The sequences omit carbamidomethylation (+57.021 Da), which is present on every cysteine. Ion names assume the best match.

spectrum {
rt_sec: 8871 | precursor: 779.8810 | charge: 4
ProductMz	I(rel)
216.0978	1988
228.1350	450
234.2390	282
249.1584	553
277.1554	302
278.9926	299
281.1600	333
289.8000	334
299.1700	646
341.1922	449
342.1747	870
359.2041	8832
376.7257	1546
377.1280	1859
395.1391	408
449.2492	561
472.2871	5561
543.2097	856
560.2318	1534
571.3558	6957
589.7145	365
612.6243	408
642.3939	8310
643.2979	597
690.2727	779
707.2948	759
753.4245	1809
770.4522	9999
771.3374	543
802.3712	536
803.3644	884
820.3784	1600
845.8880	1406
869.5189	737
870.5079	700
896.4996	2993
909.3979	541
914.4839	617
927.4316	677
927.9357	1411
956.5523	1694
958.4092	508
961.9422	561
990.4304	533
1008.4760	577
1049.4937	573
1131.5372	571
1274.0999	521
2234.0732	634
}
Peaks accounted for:
m/z 770.4522: y_7
m/z 359.2041: y_3
m/z 642.3939: y_6
m/z 571.3558: y_5
m/z 472.2871: y_4
m/z 216.0978: b_2
m/z 377.1280: int CFS-H2O
m/z 753.4245: y_7-NH3
m/z 956.5523: y_9
m/z 820.3784: b_7
m/z 376.7257: y_7-H2O++
m/z 560.2318: b_5
m/z 927.9357: b_16++ isotope
m/z 803.3644: b_7-NH3
m/z 342.1747: y_3-NH3
m/z 543.2097: b_5-NH3
m/z 690.2727: b_6-NH3
m/z 707.2948: b_6
m/z 869.5189: y_8
m/z 927.4316: b_16++
m/z 299.1700: int VQA
m/z 802.3712: b_7-H2O
m/z 228.1350: y_4-NH3++
m/z 341.1922: y_3-H2O
m/z 395.1391: int CFS
Hits:
* TNTNEFLIDVDKGENYCFSVQAVIPSR (prob. 99%)
PTMs: only the fixed ones
Formula: C136H210N36O46S
Source protein: Tissue factor (F3, P13726)
Location: 202-228
Taxon: Homo sapiens
Observed mass: 3115.495 Da

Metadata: The sample was sourced from Homo sapiens. Conditions of this sample: strain: OVCAR433; material: exosomes from cell culture; health: epithelial ovarian cancer; method: Q Exactive LC-MS/MS. Digested with trypsin. Method used for fragmentation: HCD.